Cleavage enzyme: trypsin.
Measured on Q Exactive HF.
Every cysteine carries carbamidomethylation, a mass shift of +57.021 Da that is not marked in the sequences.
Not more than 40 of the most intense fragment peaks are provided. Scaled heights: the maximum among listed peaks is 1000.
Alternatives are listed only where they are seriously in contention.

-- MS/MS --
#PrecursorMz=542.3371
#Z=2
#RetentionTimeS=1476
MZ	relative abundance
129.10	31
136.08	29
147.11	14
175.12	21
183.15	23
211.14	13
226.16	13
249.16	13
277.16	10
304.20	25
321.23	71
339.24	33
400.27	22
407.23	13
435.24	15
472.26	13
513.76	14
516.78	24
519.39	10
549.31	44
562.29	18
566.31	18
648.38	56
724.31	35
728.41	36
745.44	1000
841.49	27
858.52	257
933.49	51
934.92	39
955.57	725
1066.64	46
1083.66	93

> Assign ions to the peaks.
175.12 -> y1; 183.15 -> PL-CO internal; 211.14 -> PL internal; 226.16 -> b2; 321.23 -> b3-H2O; 339.24 -> b3; 472.26 -> PVFQ internal; 549.31 -> y4; 648.38 -> y5; 728.41 -> y6-NH3; 745.44 -> y6; 841.49 -> y7-NH3; 858.52 -> y7; 955.57 -> y8; 1083.66 -> parent

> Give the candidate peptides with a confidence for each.
KPLPVFQVR
Estimated probability: 99%
Close rivals: n/a

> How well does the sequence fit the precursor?
Calculation gives m/z 542.3373, hence an error of -0.4 ppm.

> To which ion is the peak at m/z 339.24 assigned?
Assignment for m/z 339.24: b3, i.e. the first 3 residues (KPL), charge 1+.